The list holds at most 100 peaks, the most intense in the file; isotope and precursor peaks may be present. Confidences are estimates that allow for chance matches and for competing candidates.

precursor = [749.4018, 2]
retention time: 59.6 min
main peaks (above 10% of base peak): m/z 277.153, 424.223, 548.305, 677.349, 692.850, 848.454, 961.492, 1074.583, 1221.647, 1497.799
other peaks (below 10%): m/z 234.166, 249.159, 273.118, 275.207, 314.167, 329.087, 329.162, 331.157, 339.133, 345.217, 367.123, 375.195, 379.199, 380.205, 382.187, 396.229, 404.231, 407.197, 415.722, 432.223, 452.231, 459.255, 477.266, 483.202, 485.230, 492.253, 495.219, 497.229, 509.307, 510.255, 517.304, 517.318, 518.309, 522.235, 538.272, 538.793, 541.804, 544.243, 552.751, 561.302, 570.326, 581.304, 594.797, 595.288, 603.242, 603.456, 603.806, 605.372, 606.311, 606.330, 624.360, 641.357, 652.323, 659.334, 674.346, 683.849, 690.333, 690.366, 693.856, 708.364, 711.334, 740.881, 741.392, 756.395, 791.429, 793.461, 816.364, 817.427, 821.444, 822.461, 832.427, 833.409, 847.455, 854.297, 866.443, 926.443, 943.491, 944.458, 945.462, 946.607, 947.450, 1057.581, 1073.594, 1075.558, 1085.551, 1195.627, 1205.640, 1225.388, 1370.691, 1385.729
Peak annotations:
1497.799,prec
1221.647,y11
961.492,y9
424.223,b3
1074.583,y10
277.153,b2
677.349,y6
548.305,y5
692.850,y12++
249.159,a2
847.455,y8
275.207,y2
459.255,y4-H2O
477.266,y4
659.334,y6-H2O
432.223,FLNG internal
683.849,y12-H2O++
740.881,prec-NH3++
415.722,y8-NH3++
396.229,a3
708.364,b6
944.458,y9-NH3
943.491,y9-H2O
690.366,b6-H2O
793.461,a7
821.444,b7
Possible identities:
1. IYFLNGIEASDKK: very high
Mods: none | Formula: C69H108N16O21 | Calculated mass: 1496.7875 Da | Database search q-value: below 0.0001 | Source protein: Tetratricopeptide repeat-containing protein (SAMN05444388_1117, A0A1M5T6F1) | Residues: 74-86

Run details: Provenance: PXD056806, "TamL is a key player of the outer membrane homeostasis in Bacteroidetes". The sample analysed here came from Flavobacterium johnsoniae. Recorded for this sample: medium: CYE medium. The proteins underwent trypsin digestion. Measurements were performed with timsTOF Pro as the instrument.